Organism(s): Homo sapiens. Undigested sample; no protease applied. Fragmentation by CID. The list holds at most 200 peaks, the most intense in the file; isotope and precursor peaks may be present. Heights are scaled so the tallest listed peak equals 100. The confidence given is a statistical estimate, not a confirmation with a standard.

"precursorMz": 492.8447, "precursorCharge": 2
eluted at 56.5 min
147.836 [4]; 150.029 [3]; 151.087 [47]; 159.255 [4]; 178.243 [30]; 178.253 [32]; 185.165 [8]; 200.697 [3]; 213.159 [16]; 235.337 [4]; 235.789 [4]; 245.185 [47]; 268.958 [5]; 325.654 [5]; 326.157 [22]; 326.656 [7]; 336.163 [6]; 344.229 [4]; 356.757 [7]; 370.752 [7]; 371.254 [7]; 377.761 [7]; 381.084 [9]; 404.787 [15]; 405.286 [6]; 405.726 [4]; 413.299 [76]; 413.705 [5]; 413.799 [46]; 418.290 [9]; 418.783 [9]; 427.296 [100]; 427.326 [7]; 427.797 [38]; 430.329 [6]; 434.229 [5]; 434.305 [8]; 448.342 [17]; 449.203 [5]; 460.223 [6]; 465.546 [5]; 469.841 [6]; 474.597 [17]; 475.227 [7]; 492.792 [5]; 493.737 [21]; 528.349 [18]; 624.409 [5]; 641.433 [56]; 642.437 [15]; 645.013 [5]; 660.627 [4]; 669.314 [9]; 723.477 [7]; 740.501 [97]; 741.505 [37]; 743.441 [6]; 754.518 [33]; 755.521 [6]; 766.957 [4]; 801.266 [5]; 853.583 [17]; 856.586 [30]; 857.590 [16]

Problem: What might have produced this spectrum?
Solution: KSKALLVLL (0.99)

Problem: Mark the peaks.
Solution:
ion	m/z
y(2) +LL	245.185
y(8)	856.586
b(3) +KSK	344.229
b(5) +AL	528.349
b(6) +L	641.433
b(7) +V	740.501
b(7)++	370.752
b(8) +L	853.583
b(8)++	427.296
b(6)-NH3	624.409
b(7)-NH3	723.477
b(8)-H2O++	418.290
b(8)-NH3++	418.783
int(LV-CO)	185.165
int(LV)	213.159
b(8)++ isotope	427.797
b(6) isotope	642.437
b(7) isotope	741.505
y(8) isotope	857.590

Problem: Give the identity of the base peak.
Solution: That peak, m/z 427.296, is b(8)++: the first 8 residues (KSKALLVL), charge 2+.

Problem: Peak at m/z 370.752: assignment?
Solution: m/z 370.752 is due to b(7)++, that is, the first 7 residues (KSKALLV), charge 2+.

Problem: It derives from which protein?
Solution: WD repeat-containing protein 11 (WDR11, Q9BZH6), residues 1124 to 1132.